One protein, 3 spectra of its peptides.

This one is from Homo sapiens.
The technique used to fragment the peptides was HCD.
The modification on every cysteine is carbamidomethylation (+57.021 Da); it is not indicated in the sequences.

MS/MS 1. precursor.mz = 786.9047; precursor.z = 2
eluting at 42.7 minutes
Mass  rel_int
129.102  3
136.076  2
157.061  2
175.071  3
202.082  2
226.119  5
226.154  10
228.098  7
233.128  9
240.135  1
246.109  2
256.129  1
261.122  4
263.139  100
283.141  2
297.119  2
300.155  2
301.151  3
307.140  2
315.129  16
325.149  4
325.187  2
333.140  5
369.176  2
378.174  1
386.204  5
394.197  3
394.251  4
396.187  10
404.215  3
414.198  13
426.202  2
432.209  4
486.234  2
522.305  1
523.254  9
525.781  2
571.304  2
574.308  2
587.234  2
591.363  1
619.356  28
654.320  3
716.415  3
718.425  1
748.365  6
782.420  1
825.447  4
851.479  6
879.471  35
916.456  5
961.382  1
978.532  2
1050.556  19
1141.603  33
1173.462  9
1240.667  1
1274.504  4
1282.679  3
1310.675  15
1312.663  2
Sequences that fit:
  SSASVPKPAPQPYPF (prob. 99%)
Peak identities: 136.076 -> imm(Y), 157.061 -> b2-H2O, 175.071 -> b2, 226.119 -> internal PQ, 226.154 -> internal PK, 228.098 -> b3-H2O, 233.128 -> internal PY-CO, 246.109 -> b3, 261.122 -> internal PY, 263.139 -> y2, 315.129 -> b4-H2O, 333.140 -> b4, 404.215 -> a5, 414.198 -> b5-H2O, 426.202 -> y3, 432.209 -> b5, 486.234 -> internal PQPY, 523.254 -> y4, 525.781 -> b11++, 571.304 -> y10++, 574.308 -> b12++, 619.356 -> internal PKPAPQ, 654.320 -> internal PAPQPY, 748.365 -> y6, 825.447 -> b9, 916.456 -> y8, 1050.556 -> b11, 1141.603 -> y10, 1240.667 -> y11, 1282.679 -> a13, 1310.675 -> b13

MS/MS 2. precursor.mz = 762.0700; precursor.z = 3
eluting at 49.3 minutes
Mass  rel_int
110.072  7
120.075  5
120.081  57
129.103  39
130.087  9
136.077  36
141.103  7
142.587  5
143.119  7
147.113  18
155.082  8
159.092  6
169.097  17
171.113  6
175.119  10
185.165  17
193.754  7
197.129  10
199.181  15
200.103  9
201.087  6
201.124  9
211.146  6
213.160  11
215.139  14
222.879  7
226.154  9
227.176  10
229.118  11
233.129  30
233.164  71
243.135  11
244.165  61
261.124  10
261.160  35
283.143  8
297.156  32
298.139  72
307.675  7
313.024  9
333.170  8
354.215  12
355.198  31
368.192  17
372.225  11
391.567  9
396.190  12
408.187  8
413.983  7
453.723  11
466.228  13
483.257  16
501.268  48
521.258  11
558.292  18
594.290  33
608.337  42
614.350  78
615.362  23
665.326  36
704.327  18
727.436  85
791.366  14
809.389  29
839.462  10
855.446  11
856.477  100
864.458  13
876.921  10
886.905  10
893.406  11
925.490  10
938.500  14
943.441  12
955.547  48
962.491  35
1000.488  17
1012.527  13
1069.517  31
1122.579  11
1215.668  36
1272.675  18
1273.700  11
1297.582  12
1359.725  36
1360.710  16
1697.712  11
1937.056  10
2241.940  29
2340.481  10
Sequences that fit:
  IFPAEPAQASGPYVEIIEQPK (prob. 99%)
Peak identities: 120.081 -> imm(F), 129.103 -> y1-H2O, 130.087 -> y1-NH3, 136.077 -> imm(Y), 141.103 -> internal PA-CO, 147.113 -> y1, 155.082 -> internal GP, 169.097 -> internal PA, 199.181 -> internal II-CO, 200.103 -> internal AQ, 201.087 -> internal AE, 201.124 -> internal VE-CO, 215.139 -> internal EI-CO, 226.154 -> y2-H2O, 227.176 -> internal II, 229.118 -> internal VE, 233.129 -> internal PY-CO, 233.164 -> a2, 243.135 -> internal EI, 244.165 -> y2, 261.124 -> internal PY, 261.160 -> b2, 297.156 -> internal PAQ, 298.139 -> internal PAE, 307.675 -> y5++, 354.215 -> y3-H2O, 355.198 -> y3-NH3, 368.192 -> internal PAQA, 372.225 -> y3, 466.228 -> internal PAEPA, 483.257 -> y4-H2O, 501.268 -> y4, 558.292 -> b5, 594.290 -> internal PAEPAQ, 608.337 -> y10++, 614.350 -> y5, 727.436 -> y6, 839.462 -> y7-NH3, 855.446 -> y16-NH3++, 856.477 -> y7, 925.490 -> b9, 955.547 -> y8, 1012.527 -> b10, 1069.517 -> b11, 1215.668 -> y10, 1272.675 -> y11, 1359.725 -> y12

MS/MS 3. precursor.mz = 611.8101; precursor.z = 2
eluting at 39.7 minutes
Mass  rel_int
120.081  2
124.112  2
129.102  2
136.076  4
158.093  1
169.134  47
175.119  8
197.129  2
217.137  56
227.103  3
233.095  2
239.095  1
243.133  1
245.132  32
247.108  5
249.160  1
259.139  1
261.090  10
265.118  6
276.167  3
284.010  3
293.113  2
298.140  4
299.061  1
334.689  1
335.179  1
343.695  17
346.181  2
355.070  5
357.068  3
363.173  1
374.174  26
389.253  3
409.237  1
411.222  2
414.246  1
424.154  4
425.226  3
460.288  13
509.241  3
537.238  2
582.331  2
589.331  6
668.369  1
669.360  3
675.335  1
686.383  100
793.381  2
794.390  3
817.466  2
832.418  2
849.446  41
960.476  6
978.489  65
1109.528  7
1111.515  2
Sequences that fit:
  LMEYPEAITR (prob. 99%)
Peak identities: 136.076 -> imm(Y), 158.093 -> y1-NH3, 175.119 -> y1, 217.137 -> a2, 227.103 -> internal PE, 233.095 -> internal ME-CO, 245.132 -> b2, 259.139 -> y2-NH3, 261.090 -> internal ME, 265.118 -> internal EY-CO, 276.167 -> y2, 293.113 -> internal EY, 298.140 -> internal PEA, 334.689 -> y6-H2O++, 335.179 -> y6-NH3++, 343.695 -> y6++, 346.181 -> a3, 374.174 -> b3, 389.253 -> y3, 411.222 -> internal PEAI, 424.154 -> internal MEY, 425.226 -> y7++, 460.288 -> y4, 509.241 -> a4, 537.238 -> b4, 589.331 -> y5, 668.369 -> y6-H2O, 669.360 -> y6-NH3, 686.383 -> y6, 832.418 -> y7-NH3, 849.446 -> y7, 960.476 -> y8-H2O, 978.489 -> y8, 1109.528 -> y9

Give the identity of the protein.
Transcription factor p65 (RELA, Q04206).

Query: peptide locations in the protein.
IFPAEPAQASGPYVEIIEQPK (8-28), SSASVPKPAPQPYPF (337-351), LMEYPEAITR (493-502).

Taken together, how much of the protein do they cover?
Covered: 46 of 551 residues = 8%.